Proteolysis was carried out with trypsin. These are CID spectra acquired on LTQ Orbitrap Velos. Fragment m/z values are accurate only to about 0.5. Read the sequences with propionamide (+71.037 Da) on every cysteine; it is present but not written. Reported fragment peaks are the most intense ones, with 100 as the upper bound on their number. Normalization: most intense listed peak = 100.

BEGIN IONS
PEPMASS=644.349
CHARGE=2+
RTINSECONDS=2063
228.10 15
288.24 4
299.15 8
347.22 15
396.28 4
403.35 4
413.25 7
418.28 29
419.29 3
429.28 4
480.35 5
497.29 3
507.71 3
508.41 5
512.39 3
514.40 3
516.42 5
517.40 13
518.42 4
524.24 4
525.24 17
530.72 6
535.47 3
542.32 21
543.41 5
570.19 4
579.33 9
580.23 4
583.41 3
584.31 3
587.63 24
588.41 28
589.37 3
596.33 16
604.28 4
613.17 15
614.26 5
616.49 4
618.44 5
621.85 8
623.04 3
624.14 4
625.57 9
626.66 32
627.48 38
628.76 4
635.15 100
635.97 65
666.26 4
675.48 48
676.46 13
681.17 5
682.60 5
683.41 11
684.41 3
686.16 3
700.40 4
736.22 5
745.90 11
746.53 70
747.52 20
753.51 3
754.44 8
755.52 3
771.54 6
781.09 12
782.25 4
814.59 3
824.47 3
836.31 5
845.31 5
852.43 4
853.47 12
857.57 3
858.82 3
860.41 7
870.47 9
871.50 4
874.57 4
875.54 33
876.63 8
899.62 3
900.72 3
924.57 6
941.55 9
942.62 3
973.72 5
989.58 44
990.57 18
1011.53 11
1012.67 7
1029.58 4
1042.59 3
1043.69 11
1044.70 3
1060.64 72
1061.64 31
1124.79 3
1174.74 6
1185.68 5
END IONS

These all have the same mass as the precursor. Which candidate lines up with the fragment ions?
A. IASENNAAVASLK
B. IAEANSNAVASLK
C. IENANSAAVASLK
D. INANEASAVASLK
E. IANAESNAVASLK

D - INANEASAVASLK. Matched b and y ions by option: 11 for A, 10 for B, 13 for C, 21 for D and 12 for E.

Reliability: 99%
Interpreted peaks: 635.15 -> precursor-H2O++; 1060.64 -> y11; 746.53 -> y8; 675.48 -> y7; 989.58 -> y10; 875.54 -> y9; 1061.64 -> y11 isotope; 418.28 -> y4; 588.41 -> y6; 542.32 -> b5; 747.52 -> y8 isotope; 990.57 -> y10 isotope; 525.24 -> b5-NH3; 596.33 -> b6-NH3; 347.22 -> y3; 228.10 -> b2; 676.46 -> y7 isotope; 517.40 -> y5; 853.47 -> b9-NH3; 683.41 -> b7-NH3; 1011.53 -> b11-NH3; 941.55 -> b10; 870.47 -> b9; 876.63 -> y9 isotope; 754.44 -> b8-NH3; 299.15 -> b3; 413.25 -> b4; 1012.67 -> b11-NH3 isotope; 1174.74 -> y12; 924.57 -> b10-NH3; 771.54 -> b8; 543.41 -> b5 isotope; 524.24 -> b5-H2O; 518.42 -> y5 isotope; 871.50 -> b9 isotope; 396.28 -> b4-NH3; 852.43 -> b9-H2O; 700.40 -> b7; 419.29 -> y4 isotope; 514.40 -> a5; 684.41 -> b7-NH3 isotope; 857.57 -> y9-H2O; 755.52 -> b8-NH3 isotope; 942.62 -> b10 isotope; 589.37 -> y6 isotope; 1042.59 -> y11-H2O